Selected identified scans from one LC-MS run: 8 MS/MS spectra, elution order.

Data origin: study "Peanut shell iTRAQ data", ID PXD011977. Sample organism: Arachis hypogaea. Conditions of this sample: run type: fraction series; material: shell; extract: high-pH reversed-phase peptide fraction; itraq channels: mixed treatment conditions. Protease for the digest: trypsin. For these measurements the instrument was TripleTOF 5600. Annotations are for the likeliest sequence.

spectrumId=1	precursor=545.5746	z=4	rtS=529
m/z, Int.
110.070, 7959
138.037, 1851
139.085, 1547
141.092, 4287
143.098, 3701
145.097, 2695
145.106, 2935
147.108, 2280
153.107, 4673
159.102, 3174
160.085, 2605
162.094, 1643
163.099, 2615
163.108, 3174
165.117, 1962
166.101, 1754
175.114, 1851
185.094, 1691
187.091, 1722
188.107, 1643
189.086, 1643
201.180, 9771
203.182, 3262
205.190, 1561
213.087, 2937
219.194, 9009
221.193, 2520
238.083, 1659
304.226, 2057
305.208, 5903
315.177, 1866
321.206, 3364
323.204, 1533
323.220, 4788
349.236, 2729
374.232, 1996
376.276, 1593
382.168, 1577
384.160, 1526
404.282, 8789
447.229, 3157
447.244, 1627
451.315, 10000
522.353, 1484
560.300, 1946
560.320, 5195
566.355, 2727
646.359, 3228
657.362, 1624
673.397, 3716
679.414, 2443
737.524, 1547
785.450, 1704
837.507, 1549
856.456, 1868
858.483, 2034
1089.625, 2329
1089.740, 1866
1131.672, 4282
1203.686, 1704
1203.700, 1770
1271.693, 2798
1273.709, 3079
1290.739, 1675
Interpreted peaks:
451.315  y1
566.355  y2
737.524  b1
1203.700  b5
1290.739  b6
1273.709  b6-NH3
110.070  imm H
First choice: [iTRAQ8plex]-K[iTRAQ8plex]HEEASPLLDK[iTRAQ8plex] (confidence 99%)
Calculated monoisotopic mass: 2178.2776 Da
Explained intensity: 15%

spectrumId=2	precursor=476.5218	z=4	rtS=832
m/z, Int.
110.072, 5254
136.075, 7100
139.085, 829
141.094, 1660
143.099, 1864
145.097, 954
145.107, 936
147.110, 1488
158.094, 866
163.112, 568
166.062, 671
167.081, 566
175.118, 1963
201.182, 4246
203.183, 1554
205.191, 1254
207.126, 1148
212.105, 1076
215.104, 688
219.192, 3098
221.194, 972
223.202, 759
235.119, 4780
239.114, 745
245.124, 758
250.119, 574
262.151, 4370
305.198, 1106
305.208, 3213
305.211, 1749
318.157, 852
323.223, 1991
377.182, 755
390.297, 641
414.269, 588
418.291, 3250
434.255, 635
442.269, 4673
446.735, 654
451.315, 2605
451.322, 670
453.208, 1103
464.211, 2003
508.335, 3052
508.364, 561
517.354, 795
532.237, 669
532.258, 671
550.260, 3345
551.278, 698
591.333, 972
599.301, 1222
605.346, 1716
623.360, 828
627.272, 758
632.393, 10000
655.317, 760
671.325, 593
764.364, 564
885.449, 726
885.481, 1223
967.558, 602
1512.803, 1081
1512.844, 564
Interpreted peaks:
451.315  y1
508.335  y2
623.360  y3
418.291  b1
517.354  b2
632.393  b3
967.558  b6
591.333  b8²⁺
605.346  y3-H2O
390.297  a1
453.208  internal HTVD
550.260  internal PHTVD
110.072  imm H
305.211  whole tag
First choice: [iTRAQ8plex]-IVDPHTVDVDGK[iTRAQ8plex] (confidence 99%)
Calculated monoisotopic mass: 1902.0672 Da
Explained intensity: 33%

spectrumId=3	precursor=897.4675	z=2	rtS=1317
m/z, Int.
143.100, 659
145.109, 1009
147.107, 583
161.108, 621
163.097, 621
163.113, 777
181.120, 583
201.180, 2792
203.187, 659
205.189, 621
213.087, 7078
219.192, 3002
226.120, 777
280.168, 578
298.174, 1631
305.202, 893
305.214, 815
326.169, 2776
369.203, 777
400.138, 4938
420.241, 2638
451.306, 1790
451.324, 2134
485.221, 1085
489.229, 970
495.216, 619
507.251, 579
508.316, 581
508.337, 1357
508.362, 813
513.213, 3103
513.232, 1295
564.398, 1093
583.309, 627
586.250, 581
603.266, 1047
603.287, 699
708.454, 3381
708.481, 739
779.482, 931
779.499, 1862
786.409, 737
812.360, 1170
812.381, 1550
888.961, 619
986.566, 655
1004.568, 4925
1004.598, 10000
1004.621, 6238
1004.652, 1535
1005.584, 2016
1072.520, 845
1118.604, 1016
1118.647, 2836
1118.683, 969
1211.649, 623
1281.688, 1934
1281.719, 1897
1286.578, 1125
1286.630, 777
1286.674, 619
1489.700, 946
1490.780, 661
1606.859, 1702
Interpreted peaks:
451.324  y1
508.337  y2
1211.649  y9
420.241  b1
583.309  b2
812.381  b5
1072.520  b7
1286.630  b9
888.961  prec-NH3²⁺
305.214  whole tag
First choice: [iTRAQ8plex]-DYGGDLFVDGK[iTRAQ8plex] (confidence 90%)
Calculated monoisotopic mass: 1792.9457 Da
Explained intensity: 11%

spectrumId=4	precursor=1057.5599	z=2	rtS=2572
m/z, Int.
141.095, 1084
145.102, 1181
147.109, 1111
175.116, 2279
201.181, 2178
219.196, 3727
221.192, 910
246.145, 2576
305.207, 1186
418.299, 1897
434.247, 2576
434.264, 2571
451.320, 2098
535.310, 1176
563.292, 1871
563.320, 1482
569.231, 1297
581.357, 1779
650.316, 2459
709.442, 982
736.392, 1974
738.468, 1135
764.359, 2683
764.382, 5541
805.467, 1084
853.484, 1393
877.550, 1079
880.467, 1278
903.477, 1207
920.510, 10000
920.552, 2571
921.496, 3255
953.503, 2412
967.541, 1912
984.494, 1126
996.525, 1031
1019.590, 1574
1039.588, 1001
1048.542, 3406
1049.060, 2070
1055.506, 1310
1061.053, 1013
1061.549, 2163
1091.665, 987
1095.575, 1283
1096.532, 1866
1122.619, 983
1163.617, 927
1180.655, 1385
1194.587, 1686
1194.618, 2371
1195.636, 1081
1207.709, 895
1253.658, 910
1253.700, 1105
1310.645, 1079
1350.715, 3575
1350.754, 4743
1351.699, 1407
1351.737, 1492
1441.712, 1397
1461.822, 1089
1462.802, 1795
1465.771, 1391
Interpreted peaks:
175.116  y1
920.510  y8
1019.590  y9
1253.658  y11
1350.715  y12
434.247  b1
563.292  b2
650.316  b3
764.382  b4
1194.587  b8
903.477  y8-NH3
535.310  a2
1048.542  prec-H2O²⁺
First choice: [iTRAQ8plex]-EESNPYAVPISMGIFR (confidence 90%)
Calculated monoisotopic mass: 2113.0821 Da
Explained intensity: 31%

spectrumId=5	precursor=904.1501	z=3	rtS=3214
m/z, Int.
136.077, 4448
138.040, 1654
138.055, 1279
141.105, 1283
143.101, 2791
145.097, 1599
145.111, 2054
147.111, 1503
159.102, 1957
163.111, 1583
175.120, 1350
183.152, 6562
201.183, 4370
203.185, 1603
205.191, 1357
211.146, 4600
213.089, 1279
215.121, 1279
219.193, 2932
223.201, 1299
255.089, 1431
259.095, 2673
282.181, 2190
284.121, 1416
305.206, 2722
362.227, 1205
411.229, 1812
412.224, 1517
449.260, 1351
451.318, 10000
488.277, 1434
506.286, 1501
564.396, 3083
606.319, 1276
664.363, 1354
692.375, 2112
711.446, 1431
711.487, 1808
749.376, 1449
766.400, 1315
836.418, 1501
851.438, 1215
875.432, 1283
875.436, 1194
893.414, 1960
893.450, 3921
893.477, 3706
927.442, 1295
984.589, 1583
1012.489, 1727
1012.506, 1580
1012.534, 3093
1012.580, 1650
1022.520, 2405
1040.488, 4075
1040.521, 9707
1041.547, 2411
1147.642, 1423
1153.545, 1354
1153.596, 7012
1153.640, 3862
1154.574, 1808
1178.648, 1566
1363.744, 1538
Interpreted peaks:
451.318  y1
564.396  y2
1147.642  y7
362.227  b1
449.260  b2
506.286  b3
692.375  b4
749.376  b5
836.418  b6
893.450  b7
1040.521  b8
1153.596  b9
1363.744  b11
488.277  b3-H2O
875.432  b7-H2O
1022.520  b8-H2O
282.181  internal PIA
136.077  imm Y
First choice: [iTRAQ8plex]-GSGWGSGFIPIAEYGSEFIK[iTRAQ8plex] (confidence 99%)
Calculated monoisotopic mass: 2709.4264 Da
Explained intensity: 38%
Species: Arachis hypogaea

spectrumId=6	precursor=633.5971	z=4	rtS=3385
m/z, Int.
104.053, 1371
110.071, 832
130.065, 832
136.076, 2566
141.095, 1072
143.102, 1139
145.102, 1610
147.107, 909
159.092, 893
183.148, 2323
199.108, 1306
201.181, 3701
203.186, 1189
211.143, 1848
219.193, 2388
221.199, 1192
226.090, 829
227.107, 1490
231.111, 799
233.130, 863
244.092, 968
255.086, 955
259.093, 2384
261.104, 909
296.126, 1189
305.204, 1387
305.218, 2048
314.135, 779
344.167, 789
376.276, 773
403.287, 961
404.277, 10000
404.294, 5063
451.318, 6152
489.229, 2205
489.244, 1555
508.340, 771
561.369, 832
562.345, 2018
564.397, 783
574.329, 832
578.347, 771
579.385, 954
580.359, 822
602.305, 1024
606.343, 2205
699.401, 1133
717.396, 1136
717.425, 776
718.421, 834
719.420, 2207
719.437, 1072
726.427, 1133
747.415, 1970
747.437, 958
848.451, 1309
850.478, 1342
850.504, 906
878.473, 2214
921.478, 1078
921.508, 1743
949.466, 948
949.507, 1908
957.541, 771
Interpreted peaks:
451.318  y1
579.385  y2
404.277  b1
717.396  b4
848.451  b5
561.369  y2-H2O
562.345  y2-NH3
699.401  b4-H2O
296.126  internal PES-H2O
314.135  internal PES
104.053  imm M
136.076  imm Y
First choice: [iTRAQ8plex]-VPESMPLYDILNEFQK[iTRAQ8plex] (confidence 90%)
Calculated monoisotopic mass: 2530.3603 Da
Explained intensity: 29%

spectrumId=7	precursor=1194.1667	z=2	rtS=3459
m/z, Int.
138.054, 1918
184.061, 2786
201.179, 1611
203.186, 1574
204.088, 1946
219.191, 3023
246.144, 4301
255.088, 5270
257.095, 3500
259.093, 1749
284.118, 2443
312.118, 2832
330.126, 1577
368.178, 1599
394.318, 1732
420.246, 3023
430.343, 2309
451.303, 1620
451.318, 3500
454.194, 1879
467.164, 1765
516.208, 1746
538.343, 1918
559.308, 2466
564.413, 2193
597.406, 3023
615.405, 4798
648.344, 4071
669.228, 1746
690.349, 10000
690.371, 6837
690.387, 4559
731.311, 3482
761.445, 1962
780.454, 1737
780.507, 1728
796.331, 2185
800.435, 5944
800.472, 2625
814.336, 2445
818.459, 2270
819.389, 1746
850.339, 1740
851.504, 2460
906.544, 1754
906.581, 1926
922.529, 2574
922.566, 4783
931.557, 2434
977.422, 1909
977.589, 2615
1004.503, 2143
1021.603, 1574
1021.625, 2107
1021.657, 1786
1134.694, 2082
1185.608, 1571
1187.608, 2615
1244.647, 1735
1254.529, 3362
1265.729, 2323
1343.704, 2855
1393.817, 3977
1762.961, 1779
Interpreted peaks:
800.435  y7
1244.647  y11
1343.704  y12
420.246  b1
648.344  b3
761.445  b4
818.459  b5
931.557  b6
First choice: [iTRAQ8plex]-DLDLGILVDSLEPPVNFAR (confidence 90%)
Calculated monoisotopic mass: 2386.3051 Da
Explained intensity: 14%
Species: Arachis hypogaea

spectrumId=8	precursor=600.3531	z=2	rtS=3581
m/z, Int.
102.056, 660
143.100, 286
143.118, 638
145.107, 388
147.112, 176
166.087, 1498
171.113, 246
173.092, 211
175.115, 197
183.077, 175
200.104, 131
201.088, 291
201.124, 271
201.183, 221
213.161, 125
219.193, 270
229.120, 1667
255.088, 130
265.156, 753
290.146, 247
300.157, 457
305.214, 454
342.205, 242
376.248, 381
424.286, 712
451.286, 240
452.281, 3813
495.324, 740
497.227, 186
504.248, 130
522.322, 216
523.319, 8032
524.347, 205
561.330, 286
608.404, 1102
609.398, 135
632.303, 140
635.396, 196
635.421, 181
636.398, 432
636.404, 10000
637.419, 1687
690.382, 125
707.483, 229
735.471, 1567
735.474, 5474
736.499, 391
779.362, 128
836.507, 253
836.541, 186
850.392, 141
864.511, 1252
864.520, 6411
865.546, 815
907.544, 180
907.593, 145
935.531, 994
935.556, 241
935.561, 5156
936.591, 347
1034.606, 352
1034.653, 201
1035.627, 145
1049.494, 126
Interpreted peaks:
166.087  y1
265.156  y2
452.281  b1
523.319  b2
636.404  b3
735.471  b4
864.511  b5
935.556  b6
424.286  a1
495.324  a2
608.404  a3
143.118  internal AV-CO
171.113  internal AV
173.092  internal EA-CO
183.077  internal EA-H2O
201.088  internal EA
201.124  internal VE-CO
213.161  internal IV
229.120  internal VE
300.157  internal VEA
342.205  internal IVE
102.056  imm E
305.214  whole tag
First choice: [iTRAQ8plex]-FAIVEAVF (confidence 99%)
Calculated monoisotopic mass: 1198.6905 Da
Explained intensity: 55%
Species: Arachis hypogaea